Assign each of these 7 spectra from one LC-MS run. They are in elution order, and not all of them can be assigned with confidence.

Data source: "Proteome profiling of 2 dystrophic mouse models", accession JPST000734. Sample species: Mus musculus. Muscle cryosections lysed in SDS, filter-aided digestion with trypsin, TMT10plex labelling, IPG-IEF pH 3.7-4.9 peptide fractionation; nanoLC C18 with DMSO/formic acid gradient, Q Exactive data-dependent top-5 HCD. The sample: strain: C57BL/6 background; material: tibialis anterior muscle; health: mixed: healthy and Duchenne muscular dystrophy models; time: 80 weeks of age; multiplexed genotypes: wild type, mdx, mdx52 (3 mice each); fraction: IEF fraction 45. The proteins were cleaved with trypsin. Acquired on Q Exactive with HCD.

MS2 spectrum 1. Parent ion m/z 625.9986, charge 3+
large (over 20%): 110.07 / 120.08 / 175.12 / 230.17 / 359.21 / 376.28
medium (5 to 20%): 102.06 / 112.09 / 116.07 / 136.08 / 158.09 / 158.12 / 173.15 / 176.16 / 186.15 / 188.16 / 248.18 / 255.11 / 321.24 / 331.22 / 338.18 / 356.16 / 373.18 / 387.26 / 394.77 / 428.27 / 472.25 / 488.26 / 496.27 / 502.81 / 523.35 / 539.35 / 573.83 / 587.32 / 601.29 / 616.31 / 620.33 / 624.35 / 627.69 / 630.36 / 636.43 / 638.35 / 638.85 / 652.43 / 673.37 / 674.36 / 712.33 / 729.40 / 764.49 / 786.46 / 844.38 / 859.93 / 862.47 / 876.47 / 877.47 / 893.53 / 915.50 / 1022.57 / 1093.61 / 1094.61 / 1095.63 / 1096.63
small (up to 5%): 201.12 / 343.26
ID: [TMT6plex]-RIGIFSENEEVTD[Dehydrated]R
Estimated confidence: 40%
Alternatives: none
Assigned peaks:
102.06	imm E
112.09	imm R-NH3
120.08	imm F
158.09	y1-NH3
175.12	y1
230.17	tag ion
255.11	y2-NH3
356.16	y3-NH3
373.18	y3
472.25	y4
539.35	b3-NH3
573.83	b8(2+)
601.29	y5
620.33	prec-NH3(3+)
638.35	b9(2+)
638.85	b9(2+) M+1
652.43	b4-NH3
712.33	y6-H2O
844.38	y7

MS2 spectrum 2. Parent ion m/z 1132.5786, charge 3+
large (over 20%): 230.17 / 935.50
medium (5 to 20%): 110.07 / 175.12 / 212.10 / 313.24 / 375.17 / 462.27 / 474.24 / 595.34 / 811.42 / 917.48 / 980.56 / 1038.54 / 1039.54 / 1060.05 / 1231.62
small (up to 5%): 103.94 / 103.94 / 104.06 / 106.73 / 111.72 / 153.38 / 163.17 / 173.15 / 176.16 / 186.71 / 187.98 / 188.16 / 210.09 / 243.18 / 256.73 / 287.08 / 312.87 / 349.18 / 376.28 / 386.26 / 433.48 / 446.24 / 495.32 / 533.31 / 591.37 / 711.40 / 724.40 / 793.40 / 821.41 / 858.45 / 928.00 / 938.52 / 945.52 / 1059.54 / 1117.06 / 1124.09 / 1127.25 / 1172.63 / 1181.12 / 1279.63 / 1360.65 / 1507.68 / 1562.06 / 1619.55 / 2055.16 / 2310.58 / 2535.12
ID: [TMT6plex]-HK[Succinyl]TDLNHENLK[TMT6plex]GGDDLDPNYVLSSR
Estimated confidence: 85%
Alternatives: none
Assigned peaks:
110.07	imm H
175.12	y1
212.10	int. PN
230.17	tag ion
349.18	y3
375.17	int. PNY
462.27	y4
474.24	int. PNYV
595.34	b2
724.40	y6
793.40	b4-H2O
811.42	b4
821.41	y7-NH3
917.48	y8-H2O
935.50	y8
1038.54	b6
1039.54	b6 M+1
1059.54	b14(2+)
1117.06	b15(2+)
1279.63	b18(2+)
1507.68	y14

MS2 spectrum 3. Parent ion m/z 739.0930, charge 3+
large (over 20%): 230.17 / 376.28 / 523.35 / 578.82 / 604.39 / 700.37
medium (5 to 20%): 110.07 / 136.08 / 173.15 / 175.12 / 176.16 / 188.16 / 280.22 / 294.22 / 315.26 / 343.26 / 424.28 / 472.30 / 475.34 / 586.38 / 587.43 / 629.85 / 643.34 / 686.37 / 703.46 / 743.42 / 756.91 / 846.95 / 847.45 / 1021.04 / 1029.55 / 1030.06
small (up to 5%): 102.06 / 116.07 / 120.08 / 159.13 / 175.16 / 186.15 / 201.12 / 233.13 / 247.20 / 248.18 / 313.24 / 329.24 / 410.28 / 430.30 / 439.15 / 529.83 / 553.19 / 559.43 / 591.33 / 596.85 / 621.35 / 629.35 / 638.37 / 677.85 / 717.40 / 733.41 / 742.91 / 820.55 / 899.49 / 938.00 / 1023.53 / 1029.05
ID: [TMT6plex]-K[TMT6plex]PYPD[Dehydrated]DENLVEVK[TMT6plex]
Estimated confidence: 85%
Alternatives: none
Assigned peaks:
102.06	imm E
136.08	imm Y
230.17	tag ion
294.22	b1(2+)
376.28	y1
424.28	b3(2+)
439.15	int. PD[Dehydrated]DE
475.34	y2
553.19	int. PD[Dehydrated]DEN
559.43	a1
578.82	b6(2+)
586.38	y3-H2O
587.43	b1
604.39	y3
643.34	b7(2+)
700.37	b8(2+)
703.46	y4
733.41	prec-NH3(3+)
756.91	b9(2+)

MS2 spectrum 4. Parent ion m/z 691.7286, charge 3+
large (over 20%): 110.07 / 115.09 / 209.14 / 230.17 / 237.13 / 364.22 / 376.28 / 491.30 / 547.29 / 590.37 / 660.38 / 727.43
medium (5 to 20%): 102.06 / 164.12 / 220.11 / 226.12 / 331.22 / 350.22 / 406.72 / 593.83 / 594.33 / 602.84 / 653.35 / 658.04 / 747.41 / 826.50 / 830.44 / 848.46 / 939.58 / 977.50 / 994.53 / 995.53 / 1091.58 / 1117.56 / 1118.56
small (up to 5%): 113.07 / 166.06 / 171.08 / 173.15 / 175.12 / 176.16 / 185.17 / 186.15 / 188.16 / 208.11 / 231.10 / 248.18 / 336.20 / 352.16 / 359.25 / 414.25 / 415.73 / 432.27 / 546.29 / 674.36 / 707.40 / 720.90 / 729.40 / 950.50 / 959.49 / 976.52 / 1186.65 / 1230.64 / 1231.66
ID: [TMT6plex]-TTDISTERLVHVDK[TMT6plex] selected as M+1
Estimated confidence: 90%
Alternatives: none
Assigned peaks:
102.06	imm E
110.07	imm H
209.14	int. VH-CO
230.17	tag ion
231.10	int. TE
237.13	int. VH
331.22	b1
336.20	int. VHV
350.22	int. LVH
352.16	int. HVD
359.25	y1-NH3
364.22	y4(2+)
376.28	y1
414.25	b2-H2O
432.27	b2
491.30	y2
547.29	b3
590.37	y3
660.38	b4
727.43	y4
729.40	b5-H2O
747.41	b5
826.50	y5
830.44	b6-H2O
848.46	b6
939.58	y6
959.49	b7-H2O
977.50	b7

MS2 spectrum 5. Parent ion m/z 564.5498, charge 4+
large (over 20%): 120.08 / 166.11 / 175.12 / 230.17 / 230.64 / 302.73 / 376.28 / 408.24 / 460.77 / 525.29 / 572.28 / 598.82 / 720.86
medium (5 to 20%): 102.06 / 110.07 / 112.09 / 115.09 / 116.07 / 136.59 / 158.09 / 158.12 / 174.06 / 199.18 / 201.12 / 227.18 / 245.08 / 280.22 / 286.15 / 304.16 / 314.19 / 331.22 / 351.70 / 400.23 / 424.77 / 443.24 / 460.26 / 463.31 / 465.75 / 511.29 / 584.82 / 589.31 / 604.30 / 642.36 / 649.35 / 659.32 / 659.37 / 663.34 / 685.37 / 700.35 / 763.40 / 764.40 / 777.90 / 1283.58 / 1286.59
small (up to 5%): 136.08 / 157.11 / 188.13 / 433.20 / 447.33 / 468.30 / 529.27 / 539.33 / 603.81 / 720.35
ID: [TMT6plex]-K[TMT6plex]W[Dioxidation]DEFEDLLEERR
Estimated confidence: 90%
Alternatives: none
Assigned peaks:
102.06	imm E
112.09	imm R-NH3
120.08	imm F
157.11	y1-H2O
158.09	y1-NH3
166.11	y2(2+)
175.12	y1
199.18	int. LL-CO
227.18	int. LL
230.17	tag ion
230.64	y3(2+)
245.08	int. DE
286.15	y4-H2O(2+)
314.19	y2-NH3
331.22	y2
351.70	y5(2+)
408.24	y6(2+)
443.24	y3-NH3
460.26	y3
460.77	b3(2+)
465.75	y7(2+)
525.29	b4(2+)
572.28	y4-NH3
589.31	y4
598.82	b5(2+)
603.81	y9(2+)
659.32	y10-H2O(2+)
663.34	b6(2+)
685.37	y5-NH3
720.86	b7(2+)

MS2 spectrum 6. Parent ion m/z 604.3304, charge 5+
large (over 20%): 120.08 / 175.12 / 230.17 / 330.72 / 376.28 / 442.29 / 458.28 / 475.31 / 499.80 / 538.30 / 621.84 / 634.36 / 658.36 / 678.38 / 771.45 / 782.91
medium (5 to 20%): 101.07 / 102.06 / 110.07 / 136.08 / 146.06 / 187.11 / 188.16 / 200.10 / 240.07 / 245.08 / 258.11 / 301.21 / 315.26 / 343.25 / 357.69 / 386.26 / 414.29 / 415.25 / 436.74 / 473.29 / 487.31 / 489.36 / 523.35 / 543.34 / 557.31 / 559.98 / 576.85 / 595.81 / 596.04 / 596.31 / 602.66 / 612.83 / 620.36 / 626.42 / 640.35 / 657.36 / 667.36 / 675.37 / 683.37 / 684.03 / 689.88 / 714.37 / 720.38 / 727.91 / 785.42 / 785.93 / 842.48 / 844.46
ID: [TMT6plex]-ALEDLAQELEK[TMT6plex]EN[Deamidated]YHDQK[TMT6plex]R
Estimated confidence: 95%
Alternatives: none
Assigned peaks:
101.07	imm Q
102.06	imm E
110.07	imm H
136.08	imm Y
175.12	y1
230.17	tag ion
301.21	b1
330.72	y3(2+)
414.29	b2
538.30	y6(2+)
543.34	b3
595.81	y7(2+)
596.31	y7(2+) M+1
602.66	y10(3+)
640.35	y11(3+)
658.36	b4
683.37	y12(3+)
771.45	b5
842.48	b6

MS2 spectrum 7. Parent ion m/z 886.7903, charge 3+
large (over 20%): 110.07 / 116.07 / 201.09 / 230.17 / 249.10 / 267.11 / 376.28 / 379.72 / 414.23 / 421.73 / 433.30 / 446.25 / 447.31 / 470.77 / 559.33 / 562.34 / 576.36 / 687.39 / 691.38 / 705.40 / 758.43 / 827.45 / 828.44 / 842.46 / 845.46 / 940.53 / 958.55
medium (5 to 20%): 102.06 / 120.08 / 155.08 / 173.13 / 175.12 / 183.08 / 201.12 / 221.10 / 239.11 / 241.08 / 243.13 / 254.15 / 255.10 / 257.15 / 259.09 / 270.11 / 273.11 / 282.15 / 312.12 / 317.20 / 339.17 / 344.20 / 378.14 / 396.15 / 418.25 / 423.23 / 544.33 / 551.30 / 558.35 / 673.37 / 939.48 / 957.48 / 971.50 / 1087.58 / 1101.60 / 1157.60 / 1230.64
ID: [TMT6plex]-SELQASLE[Methyl]EAEASLEHEEGK[TMT6plex]
Estimated confidence: 75%
Alternatives: [TMT6plex]-SELQASLEE[Methyl]AEASLEHEEGK[TMT6plex] (15%)
Assigned peaks under the best match:
102.06	imm E
110.07	imm H
173.13	int. SL-CO
183.08	int. EA-H2O
201.09	int. EA
201.12	int. SL
230.17	tag ion
239.11	int. EH-CO
241.08	int. EE-H2O
243.13	int. EL
249.10	int. EH-H2O
255.10	int. E[Methyl]E-H2O
257.15	int. LE[Methyl]
259.09	int. EE
267.11	int. EH
273.11	int. E[Methyl]E
317.20	b1
376.28	y1
378.14	int. EHE-H2O
396.15	int. EHE
418.25	a2
433.30	y2
446.25	b2
544.33	y3-H2O
559.33	b3
562.34	y3
673.37	y4-H2O
687.39	b4
691.38	y4
758.43	b5
827.45	b6-H2O
828.44	y5
845.46	b6
939.48	y6-H2O
940.53	b7-H2O
957.48	y6
958.55	b7
1101.60	b8
1157.60	y8
1230.64	b9